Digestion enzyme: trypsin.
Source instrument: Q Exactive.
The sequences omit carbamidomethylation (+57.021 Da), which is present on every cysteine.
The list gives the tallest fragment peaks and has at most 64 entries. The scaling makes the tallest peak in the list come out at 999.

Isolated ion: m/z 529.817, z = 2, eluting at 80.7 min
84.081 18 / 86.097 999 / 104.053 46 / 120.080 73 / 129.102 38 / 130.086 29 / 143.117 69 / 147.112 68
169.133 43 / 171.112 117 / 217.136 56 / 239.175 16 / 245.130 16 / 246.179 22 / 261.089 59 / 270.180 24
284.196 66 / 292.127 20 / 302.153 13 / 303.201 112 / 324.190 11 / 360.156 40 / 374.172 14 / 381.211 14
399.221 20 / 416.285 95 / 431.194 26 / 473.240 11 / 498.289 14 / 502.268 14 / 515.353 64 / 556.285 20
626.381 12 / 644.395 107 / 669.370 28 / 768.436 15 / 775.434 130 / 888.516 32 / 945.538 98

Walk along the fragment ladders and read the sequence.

Precursor (2+) at m/z 529.817: neutral mass 1057.619 Da.

In the y series, reading runs from the C-terminus and begins at water plus a proton (19.018):
y1 147.112: +128.094 = K
y2 246.179: +99.067 = V
y3 303.201: +57.022 = G
y4 416.285: +113.084 = L/I
y5 515.353: +99.068 = V
y6 644.395: +129.042 = E
y7 775.434: +131.039 = M
y8 888.516: +113.082 = L/I
y9 945.538: +57.022 = G
How far from the last y ion to MH+? 113.09 = L/I

We read the b series from the N-terminus, starting from a proton (1.007):
b2 171.112: +170.105 = maybe A + V, or G + L/I; order not shown
b3 284.196: +113.084 = L/I

LGLMEVLGVK, calculated mass 1057.621 Da, is the peptide that was matched. These steps cannot tell L from I.

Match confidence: almost certain, 99%
Identified fragments:
mz,ion
147.11,y1
246.18,y2
303.20,y3
416.29,y4
515.35,y5
644.40,y6
775.43,y7
888.52,y8
945.54,y9
171.11,b2
284.20,b3
129.10,y1-H2O
130.09,y1-NH3
626.38,y6-H2O
143.12,a2
217.14,LM-CO internal
245.13,LM internal
261.09,ME internal
270.18,VLG internal
302.15,GLM internal
360.16,MEV internal
374.17,LME internal
399.22,EVLG internal
431.19,GLME internal
473.24,LMEV internal
84.08,imm K-NH3
86.10,imm L/I
104.05,imm M
Apparently also in the isolation window: SGFVLFFSR, charge 2, m/z 530.28; its peaks: b3 292.13, y4 556.29, y5 669.37, y6 768.44